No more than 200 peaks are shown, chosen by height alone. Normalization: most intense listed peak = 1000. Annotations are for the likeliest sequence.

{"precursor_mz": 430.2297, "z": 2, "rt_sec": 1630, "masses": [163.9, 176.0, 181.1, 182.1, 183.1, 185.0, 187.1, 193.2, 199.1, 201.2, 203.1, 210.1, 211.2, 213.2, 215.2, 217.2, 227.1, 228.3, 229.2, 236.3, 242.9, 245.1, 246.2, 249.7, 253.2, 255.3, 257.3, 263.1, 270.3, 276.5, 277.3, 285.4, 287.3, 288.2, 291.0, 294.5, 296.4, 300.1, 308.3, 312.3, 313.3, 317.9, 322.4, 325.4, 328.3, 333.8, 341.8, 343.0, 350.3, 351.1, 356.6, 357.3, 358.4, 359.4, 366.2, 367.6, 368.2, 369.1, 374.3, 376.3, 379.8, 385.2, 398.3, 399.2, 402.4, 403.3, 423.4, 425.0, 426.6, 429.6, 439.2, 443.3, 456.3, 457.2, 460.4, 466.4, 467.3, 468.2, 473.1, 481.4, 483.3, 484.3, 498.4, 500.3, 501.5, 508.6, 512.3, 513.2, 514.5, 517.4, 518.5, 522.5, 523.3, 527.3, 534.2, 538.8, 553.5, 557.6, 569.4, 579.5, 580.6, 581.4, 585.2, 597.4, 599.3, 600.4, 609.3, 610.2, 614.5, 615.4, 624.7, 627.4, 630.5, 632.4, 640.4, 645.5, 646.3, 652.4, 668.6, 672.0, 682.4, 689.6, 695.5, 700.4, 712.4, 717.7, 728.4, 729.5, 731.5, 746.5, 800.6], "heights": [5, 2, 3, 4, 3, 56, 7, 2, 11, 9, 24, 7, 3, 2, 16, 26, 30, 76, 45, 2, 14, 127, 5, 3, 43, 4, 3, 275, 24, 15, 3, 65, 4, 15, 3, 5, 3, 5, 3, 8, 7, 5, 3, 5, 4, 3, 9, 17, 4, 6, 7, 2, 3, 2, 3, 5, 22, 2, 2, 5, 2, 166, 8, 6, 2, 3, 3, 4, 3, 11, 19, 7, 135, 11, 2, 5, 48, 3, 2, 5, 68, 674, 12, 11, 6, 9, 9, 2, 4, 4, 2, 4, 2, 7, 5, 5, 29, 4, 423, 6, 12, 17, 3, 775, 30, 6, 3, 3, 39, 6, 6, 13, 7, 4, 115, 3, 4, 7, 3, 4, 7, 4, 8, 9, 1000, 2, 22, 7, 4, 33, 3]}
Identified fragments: 245.1: y2-H2O, 253.2: b2-NH3, 263.1: y2, 270.3: b2, 368.2: b3-NH3, 369.1: b3-NH3 iso1, 385.2: b3, 456.3: a4, 467.3: b4-NH3, 468.2: b4-NH3 iso1, 484.3: b4, 569.4: a5, 597.4: b5, 712.4: b6, 728.4: y6-H2O, 729.5: y6-H2O iso1, 746.5: y6
Plausible peptides:
1) IRDVLDE, near certain, 99%
Modified residues: none | Monoisotopic mass: 858.4447 Da | Precursor mass error: +0.2 ppm | Explained intensity: 76% | Bonds covered: 6 of 6 | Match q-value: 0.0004

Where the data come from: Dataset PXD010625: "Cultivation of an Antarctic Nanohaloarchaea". The study cultivates the Antarctic nanohaloarchaeon Candidatus Nanohaloarchaeum antarcticus and shows it depends on the haloarchaeal host Halorubrum lacusprofundi. Proteomics of an enrichment co-culture rich in the nanohaloarchaeon assessed its metabolic pathways and the very large SPEARE protein. Protein from one culture was separated by gel electrophoresis into molecular-weight slices, and each slice was analysed. Sample conditions: run type: fraction series; organism: Candidatus Nanohaloarchaeum antarcticus with Halorubrum lacusprofundi (enrichment co-culture); material: cells (whole cell protein extract); extract: SDS-PAGE gel slice, in-gel trypsin digest; fraction: gel slice below 52 kDa. Enzyme used for proteolysis: trypsin. The spectra were recorded on Orbitrap Fusion Lumos. Expect fragment mass errors of up to 0.5 m/z.